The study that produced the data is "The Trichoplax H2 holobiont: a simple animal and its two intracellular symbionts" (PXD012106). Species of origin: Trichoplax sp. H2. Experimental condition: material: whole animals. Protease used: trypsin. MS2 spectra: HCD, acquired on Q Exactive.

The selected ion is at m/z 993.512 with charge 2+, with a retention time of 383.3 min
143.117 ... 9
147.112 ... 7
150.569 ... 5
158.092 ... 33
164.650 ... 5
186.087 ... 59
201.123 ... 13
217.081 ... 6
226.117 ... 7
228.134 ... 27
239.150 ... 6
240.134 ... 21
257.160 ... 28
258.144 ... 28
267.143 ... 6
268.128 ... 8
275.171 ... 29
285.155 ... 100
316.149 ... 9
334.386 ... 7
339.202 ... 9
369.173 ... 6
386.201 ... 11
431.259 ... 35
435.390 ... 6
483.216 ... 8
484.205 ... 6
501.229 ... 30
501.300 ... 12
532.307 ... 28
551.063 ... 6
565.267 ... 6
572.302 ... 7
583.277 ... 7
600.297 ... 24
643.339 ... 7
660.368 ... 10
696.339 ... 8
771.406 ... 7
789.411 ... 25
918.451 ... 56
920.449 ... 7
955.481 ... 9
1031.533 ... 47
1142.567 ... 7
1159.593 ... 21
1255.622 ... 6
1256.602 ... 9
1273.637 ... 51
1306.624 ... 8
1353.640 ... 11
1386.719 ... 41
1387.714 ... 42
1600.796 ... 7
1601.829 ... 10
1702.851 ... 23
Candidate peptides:
  NAVTDVLNQIEEQTGVQK (confidence 99%)
PTMs: none; Molecular formula: C83H140N24O32; Matched intensity: 82%; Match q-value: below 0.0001; Protein match: Receptor expression-enhancing protein (TRIADDRAFT_37376, B3RSD9); Location: 43-60; Order not shown by the fragments: N1-A2, G15-V16
What each peak is: 147.112 is y1, 275.171 is y2, 431.259 is y4, 532.307 is y5, 660.368 is y6, 789.411 is y7, 918.451 is y8, 1031.533 is y9, 1159.593 is y10, 1273.637 is y11, 1386.719 is y12, 186.087 is b2, 285.155 is b3, 386.201 is b4, 501.229 is b5, 600.297 is b6, 955.481 is b9, 258.144 is y2-NH3, 643.339 is y6-NH3, 1142.567 is y10-NH3, 1255.622 is y11-H2O, 1256.602 is y11-NH3, 267.143 is b3-H2O, 268.128 is b3-NH3, 369.173 is b4-NH3, 483.216 is b5-H2O, 484.205 is b5-NH3, 158.092 is a2, 257.160 is a3, 572.302 is a6, 201.123 is int. VT, 217.081 is int. TD, 228.134 is int. LN, 316.149 is int. VTD, 1387.714 is y12 isotope